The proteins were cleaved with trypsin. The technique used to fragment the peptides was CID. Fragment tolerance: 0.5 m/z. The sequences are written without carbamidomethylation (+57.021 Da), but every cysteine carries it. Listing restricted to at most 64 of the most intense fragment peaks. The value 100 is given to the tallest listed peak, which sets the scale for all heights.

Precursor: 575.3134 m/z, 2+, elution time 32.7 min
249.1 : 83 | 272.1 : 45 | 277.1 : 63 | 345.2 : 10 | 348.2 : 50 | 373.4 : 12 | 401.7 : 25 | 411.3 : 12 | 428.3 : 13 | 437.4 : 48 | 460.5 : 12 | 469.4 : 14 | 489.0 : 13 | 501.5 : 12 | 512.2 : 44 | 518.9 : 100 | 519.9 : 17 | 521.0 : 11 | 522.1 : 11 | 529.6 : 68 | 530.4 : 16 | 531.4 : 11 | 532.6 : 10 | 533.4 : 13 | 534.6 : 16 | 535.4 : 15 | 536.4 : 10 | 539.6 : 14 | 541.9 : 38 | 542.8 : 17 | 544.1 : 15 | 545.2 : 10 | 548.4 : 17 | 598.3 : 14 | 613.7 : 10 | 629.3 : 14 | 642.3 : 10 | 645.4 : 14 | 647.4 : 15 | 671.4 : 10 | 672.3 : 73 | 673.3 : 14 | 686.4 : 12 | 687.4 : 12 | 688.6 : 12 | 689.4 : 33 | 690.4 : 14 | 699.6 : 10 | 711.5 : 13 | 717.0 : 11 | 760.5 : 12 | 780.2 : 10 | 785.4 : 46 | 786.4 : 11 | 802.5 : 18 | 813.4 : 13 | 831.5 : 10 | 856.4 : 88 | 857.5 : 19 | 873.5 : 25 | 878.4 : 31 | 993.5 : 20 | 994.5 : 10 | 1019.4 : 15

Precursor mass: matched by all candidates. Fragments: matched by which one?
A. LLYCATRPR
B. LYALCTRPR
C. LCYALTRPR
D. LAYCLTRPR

LYALCTRPR, choice B.

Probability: 99%
Ions assigned: {"249.1": "a(2)+", "272.1": "y(2)+", "277.1": "b(2)+", "345.2": "y(5)++", "348.2": "b(3)+", "401.7": "y(6)++", "411.3": "y(3)-NH3+", "428.3": "y(3)+", "437.4": "y(7)++", "518.9": "y(8)++", "689.4": "y(5)+", "690.4": "y(5)+ iso1", "802.5": "y(6)+", "873.5": "y(7)+", "878.4": "b(7)+"}